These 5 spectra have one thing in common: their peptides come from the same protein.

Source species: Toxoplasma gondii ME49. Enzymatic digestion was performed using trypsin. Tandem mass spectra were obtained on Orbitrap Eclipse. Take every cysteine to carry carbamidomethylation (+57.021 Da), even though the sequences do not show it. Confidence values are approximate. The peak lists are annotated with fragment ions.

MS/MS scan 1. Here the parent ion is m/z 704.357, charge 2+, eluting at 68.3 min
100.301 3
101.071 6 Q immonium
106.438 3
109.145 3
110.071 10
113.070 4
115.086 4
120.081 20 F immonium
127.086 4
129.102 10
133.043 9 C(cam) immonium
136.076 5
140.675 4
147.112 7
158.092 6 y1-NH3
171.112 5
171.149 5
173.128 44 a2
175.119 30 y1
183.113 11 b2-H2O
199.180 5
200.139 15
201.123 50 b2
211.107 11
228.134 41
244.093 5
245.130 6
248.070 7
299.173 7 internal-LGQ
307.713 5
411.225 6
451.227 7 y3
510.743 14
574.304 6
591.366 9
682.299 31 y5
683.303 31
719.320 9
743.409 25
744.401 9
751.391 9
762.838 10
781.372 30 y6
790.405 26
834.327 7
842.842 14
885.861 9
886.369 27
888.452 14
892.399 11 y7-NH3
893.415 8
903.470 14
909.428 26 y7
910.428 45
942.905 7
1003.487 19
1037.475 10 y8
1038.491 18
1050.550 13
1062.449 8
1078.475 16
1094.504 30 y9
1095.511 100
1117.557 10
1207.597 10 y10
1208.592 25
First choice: SLLGQQVCAFER (confidence 99%)

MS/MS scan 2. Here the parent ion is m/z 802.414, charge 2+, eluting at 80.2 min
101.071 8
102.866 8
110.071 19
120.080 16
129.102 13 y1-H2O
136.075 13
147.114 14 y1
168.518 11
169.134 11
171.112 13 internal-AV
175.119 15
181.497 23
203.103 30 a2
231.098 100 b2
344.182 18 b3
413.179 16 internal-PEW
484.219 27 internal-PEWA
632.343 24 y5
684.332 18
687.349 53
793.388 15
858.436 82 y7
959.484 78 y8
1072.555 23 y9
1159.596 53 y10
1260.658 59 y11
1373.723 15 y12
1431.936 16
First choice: TELTSLTPEWAVEK (confidence 99%)

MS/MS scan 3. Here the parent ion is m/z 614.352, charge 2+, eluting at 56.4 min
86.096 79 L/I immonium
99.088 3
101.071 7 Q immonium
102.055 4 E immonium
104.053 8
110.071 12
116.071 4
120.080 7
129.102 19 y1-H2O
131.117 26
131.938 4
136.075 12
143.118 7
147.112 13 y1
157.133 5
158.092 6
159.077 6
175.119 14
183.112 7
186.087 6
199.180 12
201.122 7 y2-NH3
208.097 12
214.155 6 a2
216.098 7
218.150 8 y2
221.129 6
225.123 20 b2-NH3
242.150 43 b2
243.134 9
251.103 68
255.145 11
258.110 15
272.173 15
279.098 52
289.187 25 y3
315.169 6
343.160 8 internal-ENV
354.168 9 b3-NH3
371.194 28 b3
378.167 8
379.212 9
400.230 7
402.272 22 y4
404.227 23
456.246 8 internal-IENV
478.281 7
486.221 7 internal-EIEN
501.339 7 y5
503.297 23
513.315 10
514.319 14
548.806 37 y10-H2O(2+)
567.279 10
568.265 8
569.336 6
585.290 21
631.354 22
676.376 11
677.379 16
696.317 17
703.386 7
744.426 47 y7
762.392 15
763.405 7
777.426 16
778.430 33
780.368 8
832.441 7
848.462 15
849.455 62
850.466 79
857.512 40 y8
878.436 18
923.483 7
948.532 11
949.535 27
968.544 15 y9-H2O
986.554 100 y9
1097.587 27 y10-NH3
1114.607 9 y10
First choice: IQEIENVIAAK (confidence 99%)
Likely interfering peptide: DYVATYIQPR/2 at m/z 613.31, with 175.119 is y1 | 272.173 is y2 | 279.098 is b2 | 378.167 is b3 | 400.230 is y3 | 513.315 is y4 | 676.376 is y5 | 777.426 is y6 | 848.462 is y7

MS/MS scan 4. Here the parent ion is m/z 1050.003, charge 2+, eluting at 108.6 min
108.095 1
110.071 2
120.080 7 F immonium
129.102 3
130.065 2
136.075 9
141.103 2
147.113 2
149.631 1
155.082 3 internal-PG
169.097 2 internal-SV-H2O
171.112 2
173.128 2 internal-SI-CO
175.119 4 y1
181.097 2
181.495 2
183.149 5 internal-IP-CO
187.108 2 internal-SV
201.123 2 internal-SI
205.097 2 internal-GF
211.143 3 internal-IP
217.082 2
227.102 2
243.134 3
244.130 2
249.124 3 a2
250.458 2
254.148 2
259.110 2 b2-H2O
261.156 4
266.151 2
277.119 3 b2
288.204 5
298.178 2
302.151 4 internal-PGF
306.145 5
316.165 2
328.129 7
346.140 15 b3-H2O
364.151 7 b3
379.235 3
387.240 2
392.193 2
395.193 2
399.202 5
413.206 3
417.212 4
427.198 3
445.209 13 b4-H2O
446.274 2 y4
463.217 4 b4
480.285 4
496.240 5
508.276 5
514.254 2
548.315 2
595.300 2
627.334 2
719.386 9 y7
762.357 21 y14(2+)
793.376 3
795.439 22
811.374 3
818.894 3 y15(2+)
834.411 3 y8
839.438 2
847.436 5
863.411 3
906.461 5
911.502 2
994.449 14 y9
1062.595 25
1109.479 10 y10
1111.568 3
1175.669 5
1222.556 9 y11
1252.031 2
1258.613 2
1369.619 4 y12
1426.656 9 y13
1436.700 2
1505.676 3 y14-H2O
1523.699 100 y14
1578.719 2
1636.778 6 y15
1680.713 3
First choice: EFSVIPGFIDCDAAMSIAR (confidence 99%)

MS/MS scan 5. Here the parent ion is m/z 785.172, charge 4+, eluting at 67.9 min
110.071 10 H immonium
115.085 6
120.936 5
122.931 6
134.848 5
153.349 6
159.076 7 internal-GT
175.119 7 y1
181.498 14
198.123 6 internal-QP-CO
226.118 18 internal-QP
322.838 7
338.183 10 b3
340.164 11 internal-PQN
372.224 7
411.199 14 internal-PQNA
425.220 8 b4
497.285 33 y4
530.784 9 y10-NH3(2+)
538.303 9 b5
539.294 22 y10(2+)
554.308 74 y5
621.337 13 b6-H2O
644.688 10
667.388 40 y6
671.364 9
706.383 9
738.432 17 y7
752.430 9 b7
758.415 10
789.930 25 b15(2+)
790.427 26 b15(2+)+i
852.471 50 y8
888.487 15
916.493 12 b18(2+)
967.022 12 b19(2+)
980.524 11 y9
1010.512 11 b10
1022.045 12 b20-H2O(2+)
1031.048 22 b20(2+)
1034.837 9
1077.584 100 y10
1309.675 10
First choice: LSHSLTIGNSPFRPAPVGTQPQNAIGPPQR (confidence 99%)

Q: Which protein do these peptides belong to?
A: Filamin/ABP280 repeat-containing protein (TGME49_271780, S8F1N8).